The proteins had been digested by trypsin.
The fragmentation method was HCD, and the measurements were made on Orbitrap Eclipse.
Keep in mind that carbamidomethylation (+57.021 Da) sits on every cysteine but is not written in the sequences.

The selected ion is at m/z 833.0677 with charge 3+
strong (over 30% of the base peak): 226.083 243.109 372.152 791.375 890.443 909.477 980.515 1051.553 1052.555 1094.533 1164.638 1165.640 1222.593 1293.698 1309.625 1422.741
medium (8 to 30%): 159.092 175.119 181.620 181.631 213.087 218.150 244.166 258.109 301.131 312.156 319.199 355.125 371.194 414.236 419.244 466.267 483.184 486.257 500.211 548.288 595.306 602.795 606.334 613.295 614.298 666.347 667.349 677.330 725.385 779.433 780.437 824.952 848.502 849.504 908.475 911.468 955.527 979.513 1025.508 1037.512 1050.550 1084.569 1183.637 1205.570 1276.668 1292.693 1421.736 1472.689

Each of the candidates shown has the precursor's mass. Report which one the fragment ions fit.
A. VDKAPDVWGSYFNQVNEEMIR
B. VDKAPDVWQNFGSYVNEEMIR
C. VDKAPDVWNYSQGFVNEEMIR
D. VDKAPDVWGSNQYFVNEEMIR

C.

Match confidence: 0.99
Fragment assignments: 159.092: imm(W), 175.119: y1, 312.156: internal PDV, 414.236: b4, 419.244: y3, 548.288: y4, 602.795: y10-18^2+, 677.330: y5, 725.385: b7, 791.375: y6, 890.443: y7, 911.468: b8, 1025.508: b9, 1037.512: y8, 1094.533: y9, 1205.570: y10-17, 1222.593: y10, 1309.625: y11, 1472.689: y12